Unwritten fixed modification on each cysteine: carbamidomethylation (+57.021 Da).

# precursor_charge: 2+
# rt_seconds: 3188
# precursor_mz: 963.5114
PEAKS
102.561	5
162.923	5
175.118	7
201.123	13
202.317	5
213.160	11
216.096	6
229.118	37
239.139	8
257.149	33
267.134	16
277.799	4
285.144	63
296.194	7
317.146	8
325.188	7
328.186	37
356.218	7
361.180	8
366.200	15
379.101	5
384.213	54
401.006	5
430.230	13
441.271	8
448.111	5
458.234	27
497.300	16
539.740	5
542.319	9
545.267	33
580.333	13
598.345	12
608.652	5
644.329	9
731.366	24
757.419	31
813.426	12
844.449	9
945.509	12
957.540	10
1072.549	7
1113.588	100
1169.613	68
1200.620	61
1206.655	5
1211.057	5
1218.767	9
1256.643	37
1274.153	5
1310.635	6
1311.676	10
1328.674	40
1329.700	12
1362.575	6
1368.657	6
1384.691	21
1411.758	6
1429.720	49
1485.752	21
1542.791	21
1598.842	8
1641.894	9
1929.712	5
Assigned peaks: [(175.12, "y1 +R"), (361.18, "y3 +GE"), (458.23, "y4 +P"), (545.27, "y5 +S"), (1113.59, "y11"), (1200.62, "y12 +S"), (1328.67, "y13 +Q"), (1429.72, "y14 +T"), (1542.79, "y15 +L"), (1641.89, "y16 +V"), (285.14, "b2 +[Acetyl]-EI"), (384.21, "b3 +V"), (497.30, "b4 +L"), (598.35, "b5 +T"), (813.43, "b7 +QS"), (267.13, "b2-H2O"), (366.20, "b3-H2O"), (580.33, "b5-H2O"), (257.15, "a2"), (356.22, "a3"), (201.12, "internal LS"), (213.16, "internal IV"), (216.10, "internal QS"), (317.15, "internal TQS"), (430.23, "internal LTQS")]
Leading candidate: [Acetyl]-EIVLTQSPGTLSLSPGER (confidence 99%)
PTMs: acetylation on the N-terminus | Formula: C83H140N22O30 | Precursor error: -1.2 ppm | Explained intensity: 57% | Bonds covered: 10 of 17 | Protein match: Immunoglobulin kappa variable 3-20 (IGKV3-20, P01619) | Position in protein: 21-38 | Taxon: Homo sapiens

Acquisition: The specimen is from Homo sapiens. Precursors were fragmented using HCD.